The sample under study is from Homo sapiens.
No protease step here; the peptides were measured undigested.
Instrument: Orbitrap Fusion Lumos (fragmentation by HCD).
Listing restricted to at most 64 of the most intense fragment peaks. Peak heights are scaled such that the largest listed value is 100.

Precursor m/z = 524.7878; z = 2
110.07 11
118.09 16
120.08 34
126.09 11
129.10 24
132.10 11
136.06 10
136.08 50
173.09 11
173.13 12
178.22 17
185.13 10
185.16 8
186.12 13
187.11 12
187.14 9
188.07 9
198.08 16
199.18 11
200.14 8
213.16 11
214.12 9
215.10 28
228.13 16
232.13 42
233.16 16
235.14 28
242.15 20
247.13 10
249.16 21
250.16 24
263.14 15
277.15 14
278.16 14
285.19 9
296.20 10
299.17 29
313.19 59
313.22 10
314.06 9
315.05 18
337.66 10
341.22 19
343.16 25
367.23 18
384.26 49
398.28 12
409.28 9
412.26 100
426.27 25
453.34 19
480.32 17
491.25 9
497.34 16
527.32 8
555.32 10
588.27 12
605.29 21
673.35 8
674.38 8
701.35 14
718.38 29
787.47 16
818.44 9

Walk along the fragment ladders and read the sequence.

The precursor, m/z 524.7878 with charge state 2+, has neutral mass 1047.561 Da.

y ions: C-terminus first, starting mass water plus a proton (19.018):
y1 118.09: +99.07 = V
y2 232.13: +114.04 = N
y(n) 673.35: +441.22 = a gap of unknown composition
From: last y ion; to: whole peptide (MH+); difference: 375.22 = a gap of unknown composition

b ions, from the N-terminus, starting at a proton (1.007):
b2 263.14: +262.13 = possibly V + Y
b4 491.25: +228.11 = possibly D + L/I, or E + V, or M + P
b5 605.29: +114.04 = N
b6 718.38: +113.09 = L/I
From the end of the b ladder to the whole peptide (MH+, less water): 312.18 = a gap of unknown composition

b 263.14 plus y 673.35 differs from the neutral mass plus two protons by 113.09 = L/I
b 491.25 plus y 673.35 differs from the neutral mass plus two protons by 115.02 = D
b 718.38 plus y 232.13 differs from the neutral mass plus two protons by 99.07 = V

These steps get as far as [262.13]LDNLVNV, leaving the gaps open. Each L may be isoleucine.

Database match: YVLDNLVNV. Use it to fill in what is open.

- YV: calculated 262.132, observed 262.13
Peptide mass: 1047.560 Da (calculated).

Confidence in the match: confident, 99%
Explained peaks: 118.09: y(1) | 232.13: y(2) | 673.35: y(6) | 263.14: b(2) | 491.25: b(4) | 605.29: b(5) | 718.38: b(6) | 214.12: y(2)-H2O | 215.10: y(2)-NH3 | 313.19: y(3)-H2O | 426.27: y(4)-H2O | 588.27: b(5)-NH3 | 701.35: b(6)-NH3 | 235.14: a(2) | 343.16: int. LDN | 136.08: imm Y